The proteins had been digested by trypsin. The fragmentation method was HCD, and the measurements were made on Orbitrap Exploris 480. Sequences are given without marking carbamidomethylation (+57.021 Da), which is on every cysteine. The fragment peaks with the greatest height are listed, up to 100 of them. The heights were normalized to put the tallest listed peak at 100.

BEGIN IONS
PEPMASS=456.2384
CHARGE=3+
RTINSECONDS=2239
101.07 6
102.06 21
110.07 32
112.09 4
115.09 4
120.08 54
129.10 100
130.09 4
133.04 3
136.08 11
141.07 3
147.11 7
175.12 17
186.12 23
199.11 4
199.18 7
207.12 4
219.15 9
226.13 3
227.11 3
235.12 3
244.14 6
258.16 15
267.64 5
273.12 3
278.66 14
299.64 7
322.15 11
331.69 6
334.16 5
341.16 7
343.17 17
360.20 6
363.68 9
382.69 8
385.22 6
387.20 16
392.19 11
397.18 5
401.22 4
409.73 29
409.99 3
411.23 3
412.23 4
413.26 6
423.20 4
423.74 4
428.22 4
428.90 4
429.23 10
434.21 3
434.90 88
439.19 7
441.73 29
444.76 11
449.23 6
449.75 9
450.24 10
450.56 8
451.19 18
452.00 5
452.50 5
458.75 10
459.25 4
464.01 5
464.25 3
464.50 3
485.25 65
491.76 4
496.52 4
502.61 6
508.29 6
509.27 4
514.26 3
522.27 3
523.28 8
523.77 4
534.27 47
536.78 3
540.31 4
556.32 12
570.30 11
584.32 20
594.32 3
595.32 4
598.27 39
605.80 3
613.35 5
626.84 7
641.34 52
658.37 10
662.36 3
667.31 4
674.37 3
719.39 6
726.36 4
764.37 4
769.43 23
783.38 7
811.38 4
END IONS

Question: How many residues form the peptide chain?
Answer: Its length is 12 residues.

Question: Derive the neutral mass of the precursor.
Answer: Taking the proton mass 1.00728 off the m/z and then multiplying by 3 gives 1365.693 Da.

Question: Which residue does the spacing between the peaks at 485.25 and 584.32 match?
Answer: Taking the difference yields 99.07, in agreement with valine (V), residue mass 99.07.

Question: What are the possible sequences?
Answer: GGVRDVGKFEM(+15.99)R (0.99)

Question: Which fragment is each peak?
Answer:
434.90 precursor-CH4SO+++
485.25 b5
120.08 Imm-F
641.34 b7
534.27 y4-CH4SO
598.27 y4
441.73 y7++
409.73 y7-CH4SO++
186.12 a3
769.43 b8
102.06 Imm-E
584.32 b6
451.19 y3
175.12 y1
387.20 y3-CH4SO
258.16 y2-CH4SO
556.32 a6
322.15 y2
392.19 y6++
458.75 b9++
450.24 precursor-H2O+++
449.75 b9-H2O++
363.68 y5++
450.56 precursor-NH3+++
783.38 y6
299.64 y4++
360.20 y6-CH4SO++
719.39 y6-CH4SO
331.69 y5-CH4SO++
385.22 b8++
267.64 y4-CH4SO++
112.09 Imm-R-NH3
726.36 y5
662.36 y5-CH4SO

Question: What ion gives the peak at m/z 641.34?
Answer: The peak at m/z 641.34 comes from b7, that is, the first 7 residues (GGVRDVG), charge 1+.

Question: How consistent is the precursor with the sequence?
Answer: The theoretical m/z is 456.2347, which gives an error of +8.1 ppm.

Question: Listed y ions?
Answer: y1, y2, y3, y4, y5, y6 and y7.

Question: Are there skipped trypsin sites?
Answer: The peptide has 2, after R4 and K8.